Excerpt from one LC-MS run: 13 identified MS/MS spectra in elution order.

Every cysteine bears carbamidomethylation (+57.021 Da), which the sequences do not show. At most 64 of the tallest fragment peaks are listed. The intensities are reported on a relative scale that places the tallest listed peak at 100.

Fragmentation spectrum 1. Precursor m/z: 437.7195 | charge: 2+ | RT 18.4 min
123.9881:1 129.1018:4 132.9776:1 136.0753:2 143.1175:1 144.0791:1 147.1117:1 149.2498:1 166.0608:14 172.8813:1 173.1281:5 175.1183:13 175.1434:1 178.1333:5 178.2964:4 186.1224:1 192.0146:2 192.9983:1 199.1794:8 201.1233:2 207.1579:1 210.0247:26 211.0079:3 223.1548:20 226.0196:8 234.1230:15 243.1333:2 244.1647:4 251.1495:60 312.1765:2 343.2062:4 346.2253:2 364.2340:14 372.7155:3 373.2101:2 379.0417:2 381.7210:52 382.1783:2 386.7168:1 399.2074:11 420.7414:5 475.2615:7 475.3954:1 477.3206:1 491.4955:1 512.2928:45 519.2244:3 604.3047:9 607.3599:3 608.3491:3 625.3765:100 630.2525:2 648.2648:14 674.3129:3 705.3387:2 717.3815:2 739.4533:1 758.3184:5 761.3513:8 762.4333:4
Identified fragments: 147.1117: y1 | 244.1647: y2 | 519.2244: y4 | 648.2648: y5 | 761.3513: y6 | 129.1018: y1-18 | 630.2525: y5-18 | 199.1794: a2
Rank 1: IIEDCPK [highly likely]

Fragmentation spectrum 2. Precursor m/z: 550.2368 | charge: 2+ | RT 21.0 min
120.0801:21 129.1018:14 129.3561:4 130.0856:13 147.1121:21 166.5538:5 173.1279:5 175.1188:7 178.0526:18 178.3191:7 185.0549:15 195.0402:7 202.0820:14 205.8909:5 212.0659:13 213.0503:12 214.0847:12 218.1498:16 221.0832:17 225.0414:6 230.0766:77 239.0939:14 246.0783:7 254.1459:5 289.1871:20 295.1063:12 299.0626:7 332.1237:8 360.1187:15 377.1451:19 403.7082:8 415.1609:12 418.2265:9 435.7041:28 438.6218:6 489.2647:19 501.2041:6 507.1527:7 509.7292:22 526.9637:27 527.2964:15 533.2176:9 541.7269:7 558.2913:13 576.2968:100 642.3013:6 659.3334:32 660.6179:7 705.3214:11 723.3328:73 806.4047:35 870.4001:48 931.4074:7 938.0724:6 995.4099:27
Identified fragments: 147.1121: y1 | 218.1498: y2 | 289.1871: y3 | 418.2265: y4 | 489.2647: y5 | 576.2968: y6 | 723.3328: y7 | 870.4001: y8 | 435.7041: y8^2 | 230.0766: b2 | 377.1451: b3 | 129.1018: y1-18 | 130.0856: y1-17 | 558.2913: y6-18 | 659.3334: y7-64 | 705.3214: y7-18 | 806.4047: y8-64 | 403.7082: y8-64^2 | 212.0659: b2-18 | 213.0503: b2-17 | 360.1187: b3-17 | 507.1527: b4-17 | 202.0820: a2 | 541.7269: parent-17^2 | 120.0801: imm. F
Rank 1: DNFM[Oxidation]SAEAAK [almost certain]

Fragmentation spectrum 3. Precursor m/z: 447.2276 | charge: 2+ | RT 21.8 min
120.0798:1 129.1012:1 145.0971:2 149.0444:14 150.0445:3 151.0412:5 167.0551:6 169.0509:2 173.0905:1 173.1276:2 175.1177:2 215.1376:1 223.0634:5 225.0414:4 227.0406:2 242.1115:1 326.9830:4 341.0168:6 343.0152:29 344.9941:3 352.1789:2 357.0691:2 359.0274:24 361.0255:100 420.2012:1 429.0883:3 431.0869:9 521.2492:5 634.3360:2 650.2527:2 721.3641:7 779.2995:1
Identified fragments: 175.1177: y1 | 420.2012: y3 | 521.2492: y4 | 634.3360: y5 | 721.3641: y6 | 173.0905: b2 | 352.1789: y6-18^2 | 242.1115: b3-18 | 145.0971: a2
Rank 1: ATSLTMNR [highly likely]

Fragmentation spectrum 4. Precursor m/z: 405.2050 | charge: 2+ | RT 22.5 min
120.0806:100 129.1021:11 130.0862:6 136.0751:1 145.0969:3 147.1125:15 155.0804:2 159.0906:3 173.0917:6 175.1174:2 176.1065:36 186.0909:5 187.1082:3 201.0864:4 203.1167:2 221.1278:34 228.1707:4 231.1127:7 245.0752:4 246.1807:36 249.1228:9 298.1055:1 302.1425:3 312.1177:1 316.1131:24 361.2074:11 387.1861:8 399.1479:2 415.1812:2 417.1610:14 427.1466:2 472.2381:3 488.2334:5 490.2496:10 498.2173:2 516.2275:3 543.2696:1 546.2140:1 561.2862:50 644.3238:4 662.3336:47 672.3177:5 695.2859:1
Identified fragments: 147.1125: y1 | 246.1807: y2 | 361.2074: y3 | 490.2496: y4 | 561.2862: y5 | 662.3336: y6 | 249.1228: b2 | 129.1021: y1-18 | 130.0862: y1-17 | 228.1707: y2-18 | 472.2381: y4-18 | 644.3238: y6-18 | 231.1127: b2-18 | 546.2140: b5-18 | 221.1278: a2 | 145.0969: int(TA-28) | 155.0804: int(TA-18) | 173.0917: int(TA) | 201.0864: int(AE) | 245.0752: int(ED) | 316.1131: int(AED) | 415.1812: int(AEDV) | 417.1610: int(TAED) | 120.0806: imm. F
Rank 1: FTAEDVK [almost certain]

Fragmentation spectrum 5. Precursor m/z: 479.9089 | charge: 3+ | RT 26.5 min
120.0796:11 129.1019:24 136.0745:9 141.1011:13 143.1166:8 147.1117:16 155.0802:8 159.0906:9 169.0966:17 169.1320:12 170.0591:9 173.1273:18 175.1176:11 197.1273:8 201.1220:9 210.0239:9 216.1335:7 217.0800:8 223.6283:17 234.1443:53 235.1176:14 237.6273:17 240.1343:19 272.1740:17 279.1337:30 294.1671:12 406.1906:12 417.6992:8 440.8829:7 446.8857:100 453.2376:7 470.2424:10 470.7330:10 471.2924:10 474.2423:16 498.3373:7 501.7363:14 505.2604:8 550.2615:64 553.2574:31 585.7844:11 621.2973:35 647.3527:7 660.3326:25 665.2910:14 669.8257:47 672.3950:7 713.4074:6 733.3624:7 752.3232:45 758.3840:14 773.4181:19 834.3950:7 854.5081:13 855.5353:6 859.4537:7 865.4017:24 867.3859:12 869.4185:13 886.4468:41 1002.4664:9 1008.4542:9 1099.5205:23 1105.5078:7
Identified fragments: 147.1117: y1 | 234.1443: y2 | 406.1906: y4 | 505.2604: y5 | 665.2910: y6 | 752.3232: y7 | 865.4017: y8 | 1002.4664: y9 | 501.7363: y9^2 | 1099.5205: y10 | 550.2615: y10^2 | 585.7844: y11^2 | 621.2973: y12^2 | 669.8257: y13^2 | 446.8857: y13^3 | 197.1273: b2 | 773.4181: b8 | 129.1019: y1-18 | 216.1335: y2-18 | 169.1320: a2 | 240.1343: int(PAA) | 474.2423: int(PAAPH)
Rank 1: VPAAPHLSCVGDSK [almost certain]

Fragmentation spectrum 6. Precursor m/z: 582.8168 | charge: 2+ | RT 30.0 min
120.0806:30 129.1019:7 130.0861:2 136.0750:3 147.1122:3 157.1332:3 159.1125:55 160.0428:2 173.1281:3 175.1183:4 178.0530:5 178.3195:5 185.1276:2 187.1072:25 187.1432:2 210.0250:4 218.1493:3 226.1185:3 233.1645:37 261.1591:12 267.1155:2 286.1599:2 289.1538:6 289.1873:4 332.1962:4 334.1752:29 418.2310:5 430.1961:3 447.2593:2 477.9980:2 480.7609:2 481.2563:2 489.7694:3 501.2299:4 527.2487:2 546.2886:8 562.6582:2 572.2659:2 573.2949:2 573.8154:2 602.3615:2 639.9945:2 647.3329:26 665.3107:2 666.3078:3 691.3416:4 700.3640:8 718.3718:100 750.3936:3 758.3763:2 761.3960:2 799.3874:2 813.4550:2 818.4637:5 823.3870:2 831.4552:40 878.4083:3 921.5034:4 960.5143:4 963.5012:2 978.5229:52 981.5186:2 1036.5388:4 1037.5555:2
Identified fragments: 147.1122: y1 | 218.1493: y2 | 289.1873: y3 | 418.2310: y4 | 546.2886: y5 | 647.3329: y6 | 718.3718: y7 | 831.4552: y8 | 978.5229: y9 | 489.7694: y9^2 | 187.1072: b2 | 334.1752: b3 | 447.2593: b4 | 129.1019: y1-18 | 130.0861: y1-17 | 700.3640: y7-18 | 960.5143: y9-18 | 480.7609: y9-18^2 | 481.2563: y9-17^2 | 159.1125: a2 | 573.8154: parent-18^2 | 157.1332: int(IA-28) | 185.1276: int(IA) | 233.1645: int(FI-28) | 261.1591: int(FI) | 332.1962: int(FIA) | 120.0806: imm. F
Rank 1: SVFIATQEAAK [almost certain]

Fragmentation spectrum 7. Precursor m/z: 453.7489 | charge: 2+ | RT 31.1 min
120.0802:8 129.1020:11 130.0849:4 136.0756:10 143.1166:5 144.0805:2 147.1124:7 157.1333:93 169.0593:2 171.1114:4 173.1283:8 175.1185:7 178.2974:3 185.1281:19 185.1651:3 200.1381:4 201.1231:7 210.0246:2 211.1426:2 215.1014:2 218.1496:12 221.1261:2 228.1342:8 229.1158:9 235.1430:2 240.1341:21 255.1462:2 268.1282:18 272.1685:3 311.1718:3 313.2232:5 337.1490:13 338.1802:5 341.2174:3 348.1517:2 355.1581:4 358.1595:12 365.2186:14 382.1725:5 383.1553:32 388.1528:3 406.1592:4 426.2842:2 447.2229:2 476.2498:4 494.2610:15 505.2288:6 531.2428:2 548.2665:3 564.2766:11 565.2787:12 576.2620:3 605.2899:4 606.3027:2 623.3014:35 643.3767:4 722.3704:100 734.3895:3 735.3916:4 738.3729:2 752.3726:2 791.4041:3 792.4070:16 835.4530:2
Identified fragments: 147.1124: y1 | 218.1496: y2 | 365.2186: y3 | 494.2610: y4 | 623.3014: y5 | 722.3704: y6 | 835.4530: y7 | 185.1281: b2 | 129.1020: y1-18 | 130.0849: y1-17 | 200.1381: y2-18 | 201.1231: y2-17 | 476.2498: y4-18 | 605.2899: y5-18 | 157.1333: a2 | 229.1158: int(VE) | 348.1517: int(EFA) | 358.1595: int(VEE) | 406.1592: int(EEF) | 505.2288: int(VEEF) | 120.0802: imm. F
Rank 1: AIVEEFAK [almost certain]

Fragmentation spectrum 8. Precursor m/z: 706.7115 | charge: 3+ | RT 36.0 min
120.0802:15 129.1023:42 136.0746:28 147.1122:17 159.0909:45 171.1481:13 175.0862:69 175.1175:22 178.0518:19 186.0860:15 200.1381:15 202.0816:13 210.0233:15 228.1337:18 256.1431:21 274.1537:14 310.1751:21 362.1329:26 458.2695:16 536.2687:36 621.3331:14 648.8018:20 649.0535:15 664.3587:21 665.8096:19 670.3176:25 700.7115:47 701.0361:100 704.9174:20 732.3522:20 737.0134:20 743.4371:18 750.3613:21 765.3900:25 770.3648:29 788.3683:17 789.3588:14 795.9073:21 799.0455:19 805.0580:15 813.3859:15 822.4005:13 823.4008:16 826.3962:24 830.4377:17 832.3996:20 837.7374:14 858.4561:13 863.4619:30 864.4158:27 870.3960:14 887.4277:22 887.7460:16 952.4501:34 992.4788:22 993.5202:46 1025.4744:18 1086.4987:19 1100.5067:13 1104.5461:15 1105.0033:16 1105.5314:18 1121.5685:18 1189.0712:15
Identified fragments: 147.1122: y1 | 310.1751: y2 | 536.2687: y4 | 664.3587: y5 | 993.5202: y8 | 1121.5685: y9 | 795.9073: y13^2 | 186.0860: b2 | 129.1023: y1-18 | 1104.5461: y9-17 | 256.1431: b5-17^2 | 700.7115: parent-18^3 | 701.0361: parent-17^3 | 136.0746: imm. Y | 159.0909: imm. W
Rank 1: QGLTKPVSWQDLTKPEYK [highly likely]

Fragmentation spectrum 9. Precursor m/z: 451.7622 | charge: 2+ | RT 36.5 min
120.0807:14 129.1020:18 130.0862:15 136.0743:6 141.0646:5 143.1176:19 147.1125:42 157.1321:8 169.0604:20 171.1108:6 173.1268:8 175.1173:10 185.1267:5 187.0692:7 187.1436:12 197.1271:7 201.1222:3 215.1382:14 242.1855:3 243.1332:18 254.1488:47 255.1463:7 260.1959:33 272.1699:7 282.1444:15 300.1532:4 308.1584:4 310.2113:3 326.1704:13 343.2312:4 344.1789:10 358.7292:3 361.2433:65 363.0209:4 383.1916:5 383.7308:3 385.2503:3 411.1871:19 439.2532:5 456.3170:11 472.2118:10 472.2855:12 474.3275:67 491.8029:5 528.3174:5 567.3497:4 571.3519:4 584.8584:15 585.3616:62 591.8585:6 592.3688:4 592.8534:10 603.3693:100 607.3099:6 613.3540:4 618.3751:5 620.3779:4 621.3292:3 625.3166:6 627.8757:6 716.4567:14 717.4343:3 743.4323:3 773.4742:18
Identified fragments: 147.1125: y1 | 260.1959: y2 | 361.2433: y3 | 474.3275: y4 | 603.3693: y5 | 716.4567: y6 | 358.7292: y6^2 | 773.4742: y7 | 187.0692: b2 | 300.1532: b3 | 129.1020: y1-18 | 130.0862: y1-17 | 242.1855: y2-18 | 343.2312: y3-18 | 456.3170: y4-18 | 585.3616: y5-18 | 169.0604: b2-18 | 282.1444: b3-18 | 411.1871: b4-18 | 625.3166: b6-18 | 143.1176: int(GI-28) | 171.1108: int(GI) | 187.1436: int(LT-28) | 197.1271: int(LT-18) | 215.1382: int(LT) | 243.1332: int(IE) | 326.1704: int(ELT-18) | 344.1789: int(ELT)
Rank 1: EGIELTLK [almost certain]

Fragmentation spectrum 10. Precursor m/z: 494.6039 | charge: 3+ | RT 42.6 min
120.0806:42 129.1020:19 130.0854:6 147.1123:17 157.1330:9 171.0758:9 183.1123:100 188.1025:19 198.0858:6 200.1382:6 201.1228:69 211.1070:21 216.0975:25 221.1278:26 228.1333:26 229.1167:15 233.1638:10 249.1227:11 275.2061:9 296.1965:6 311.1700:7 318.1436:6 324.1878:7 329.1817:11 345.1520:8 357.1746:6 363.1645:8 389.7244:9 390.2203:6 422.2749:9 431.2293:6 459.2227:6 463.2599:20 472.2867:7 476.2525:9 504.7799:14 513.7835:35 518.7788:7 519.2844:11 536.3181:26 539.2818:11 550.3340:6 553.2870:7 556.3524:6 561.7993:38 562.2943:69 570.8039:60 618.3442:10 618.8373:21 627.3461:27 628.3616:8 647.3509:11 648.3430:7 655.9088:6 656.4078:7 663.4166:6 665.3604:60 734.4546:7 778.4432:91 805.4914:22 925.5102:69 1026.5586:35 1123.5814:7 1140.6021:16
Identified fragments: 147.1123: y1 | 275.2061: y2 | 422.2749: y3 | 536.3181: y4 | 665.3604: y5 | 778.4432: y6 | 389.7244: y6^2 | 925.5102: y7 | 463.2599: y7^2 | 1026.5586: y8 | 513.7835: y8^2 | 1140.6021: y9 | 570.8039: y9^2 | 627.3461: y10^2 | 229.1167: b2 | 129.1020: y1-18 | 130.0854: y1-17 | 647.3509: y5-18 | 504.7799: y8-18^2 | 1123.5814: y9-17 | 561.7993: y9-18^2 | 562.2943: y9-17^2 | 618.3442: y10-18^2 | 618.8373: y10-17^2 | 211.1070: b2-18 | 324.1878: b3-18 | 539.2818: b5-18 | 201.1228: a2 | 188.1025: int(NT-28) | 198.0858: int(NT-18) | 200.1382: int(IN-28) | 216.0975: int(NT) | 221.1278: int(TF-28) | 228.1333: int(IN) | 249.1227: int(TF) | 311.1700: int(INT-18) | 329.1817: int(INT) | 345.1520: int(NTF-18) | 357.1746: int(LEN) | 363.1645: int(NTF) | 476.2525: int(INTF) | 120.0806: imm. F
Rank 1: EVINTFLENFKK [almost certain]
Further peaks fit a co-eluting peptide: ALAALYLVR/2 at m/z 495.31, with 550.3340: y4 | 663.4166: y5 | 734.4546: y6 | 805.4914: y7

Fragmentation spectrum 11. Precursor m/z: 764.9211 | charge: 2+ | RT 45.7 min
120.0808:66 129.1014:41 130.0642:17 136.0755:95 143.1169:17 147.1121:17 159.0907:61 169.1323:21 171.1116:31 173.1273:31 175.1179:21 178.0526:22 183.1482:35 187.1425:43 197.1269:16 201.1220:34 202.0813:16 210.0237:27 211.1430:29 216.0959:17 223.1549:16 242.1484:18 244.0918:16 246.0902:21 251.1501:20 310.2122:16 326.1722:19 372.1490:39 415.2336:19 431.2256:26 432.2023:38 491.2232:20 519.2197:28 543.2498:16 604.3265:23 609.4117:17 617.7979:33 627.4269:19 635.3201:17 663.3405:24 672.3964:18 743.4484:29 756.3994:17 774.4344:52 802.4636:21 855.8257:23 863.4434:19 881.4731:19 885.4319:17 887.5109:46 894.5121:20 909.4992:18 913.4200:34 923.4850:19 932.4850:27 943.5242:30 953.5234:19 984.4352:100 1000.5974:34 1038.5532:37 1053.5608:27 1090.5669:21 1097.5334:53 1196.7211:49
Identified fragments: 147.1121: y1 | 604.3265: y6 | 774.4344: y8 | 887.5109: y9 | 1000.5974: y10 | 1196.7211: y12 | 246.0902: b2 | 129.1014: y1-18 | 756.3994: parent-17^2
Rank 1: MNSPVILGISEGALK [highly likely]

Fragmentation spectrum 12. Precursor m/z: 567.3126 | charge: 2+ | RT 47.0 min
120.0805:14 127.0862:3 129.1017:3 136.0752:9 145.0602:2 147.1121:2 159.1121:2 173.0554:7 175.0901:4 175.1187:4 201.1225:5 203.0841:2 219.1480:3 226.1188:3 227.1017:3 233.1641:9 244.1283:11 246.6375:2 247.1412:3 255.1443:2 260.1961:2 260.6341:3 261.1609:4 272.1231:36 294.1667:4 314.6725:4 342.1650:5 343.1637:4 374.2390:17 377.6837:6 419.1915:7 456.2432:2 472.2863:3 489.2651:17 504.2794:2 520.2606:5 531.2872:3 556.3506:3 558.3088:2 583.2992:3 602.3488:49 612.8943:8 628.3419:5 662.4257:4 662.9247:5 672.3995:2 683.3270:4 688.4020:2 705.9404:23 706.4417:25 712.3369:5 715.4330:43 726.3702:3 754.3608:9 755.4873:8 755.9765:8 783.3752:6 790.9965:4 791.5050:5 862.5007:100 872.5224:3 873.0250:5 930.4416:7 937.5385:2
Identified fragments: 147.1121: y1 | 260.1961: y2 | 374.2390: y4 | 489.2651: y5 | 602.3488: y6 | 715.4330: y7 | 862.5007: y8 | 173.0554: b2 | 272.1231: b3 | 419.1915: b4 | 129.1017: y1-18 | 472.2863: y9-18^2 | 145.0602: a2 | 244.1283: a3 | 558.3088: parent-18^2 | 219.1480: int(VF-28) | 233.1641: int(FI-28) | 247.1412: int(VF) | 261.1609: int(FI) | 120.0805: imm. F
Rank 1: DGVFILDGGLK [almost certain]

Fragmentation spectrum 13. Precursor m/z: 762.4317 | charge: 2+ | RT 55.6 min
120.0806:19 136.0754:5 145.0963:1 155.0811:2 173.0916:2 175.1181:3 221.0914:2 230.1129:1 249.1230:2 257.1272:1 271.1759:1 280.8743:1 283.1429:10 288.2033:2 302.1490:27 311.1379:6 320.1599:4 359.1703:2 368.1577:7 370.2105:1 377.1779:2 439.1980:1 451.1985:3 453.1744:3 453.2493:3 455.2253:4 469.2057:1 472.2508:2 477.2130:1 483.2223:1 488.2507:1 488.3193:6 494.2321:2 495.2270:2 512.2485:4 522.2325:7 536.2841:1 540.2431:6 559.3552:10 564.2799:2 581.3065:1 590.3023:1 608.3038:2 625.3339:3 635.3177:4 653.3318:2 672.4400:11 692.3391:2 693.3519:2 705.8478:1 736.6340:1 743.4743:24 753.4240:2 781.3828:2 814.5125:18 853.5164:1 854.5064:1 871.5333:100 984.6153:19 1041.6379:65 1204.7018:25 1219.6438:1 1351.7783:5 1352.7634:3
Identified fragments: 175.1181: y1 | 288.2033: y2 | 488.3193: y4 | 559.3552: y5 | 672.4400: y6 | 743.4743: y7 | 814.5125: y8 | 871.5333: y9 | 984.6153: y10 | 1041.6379: y11 | 1204.7018: y12 | 1351.7783: y13 | 173.0916: b2 | 320.1599: b3 | 483.2223: b4 | 540.2431: b5 | 653.3318: b6 | 781.3828: b8 | 271.1759: y2-17 | 853.5164: y9-18 | 854.5064: y9-17 | 155.0811: b2-18 | 302.1490: b3-18 | 522.2325: b5-18 | 635.3177: b6-18 | 692.3391: b7-18 | 145.0963: a2 | 455.2253: a4 | 512.2485: a5 | 625.3339: a6 | 753.4240: parent-18^2 | 221.0914: int(YG) | 249.1230: int(TF) | 283.1429: int(FY-28) | 311.1379: int(FY) | 368.1577: int(FYG) | 469.2057: int(TFYG) | 120.0806: imm. F | 136.0754: imm. Y
Rank 1: ATFYGIGAALASIIR [almost certain]

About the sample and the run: Enzyme: trypsin. Acquired on LTQ Orbitrap Elite with HCD.